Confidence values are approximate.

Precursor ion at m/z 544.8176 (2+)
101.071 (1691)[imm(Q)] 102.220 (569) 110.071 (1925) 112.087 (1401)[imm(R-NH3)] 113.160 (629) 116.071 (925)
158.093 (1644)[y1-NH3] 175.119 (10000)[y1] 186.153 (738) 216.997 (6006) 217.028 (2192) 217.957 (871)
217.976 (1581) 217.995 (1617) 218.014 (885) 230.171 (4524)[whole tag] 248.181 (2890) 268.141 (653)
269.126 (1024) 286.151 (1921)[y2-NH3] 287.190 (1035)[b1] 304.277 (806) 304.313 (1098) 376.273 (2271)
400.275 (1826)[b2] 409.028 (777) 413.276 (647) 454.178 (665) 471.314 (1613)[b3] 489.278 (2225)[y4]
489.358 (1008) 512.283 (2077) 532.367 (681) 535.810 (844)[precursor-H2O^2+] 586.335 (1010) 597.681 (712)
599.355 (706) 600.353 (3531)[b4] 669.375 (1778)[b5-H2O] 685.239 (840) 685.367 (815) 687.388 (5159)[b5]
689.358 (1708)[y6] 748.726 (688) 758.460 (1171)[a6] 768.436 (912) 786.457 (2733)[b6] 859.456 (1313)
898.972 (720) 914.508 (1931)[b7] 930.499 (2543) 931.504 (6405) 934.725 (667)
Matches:
#1 (+229.16)-GLAESVQR - 99%
Elemental formula: C43[13C]4H82N13[15N]O15
Precursor mass error: +1.6 ppm
Backbone bonds with an ion: 7 of 7
Measured neutral mass: 1087.621 Da
Order not shown by the fragments: none

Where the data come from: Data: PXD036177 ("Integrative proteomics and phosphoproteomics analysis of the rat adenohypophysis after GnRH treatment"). Sample origin: Rattus norvegicus. Sample conditions: material: adenohypophysis; multiplexed conditions: negative control and GnRH (gonadorelin) treated. Proteins were cut into peptides with trypsin. Instrument and fragmentation method: Q Exactive HF, HCD.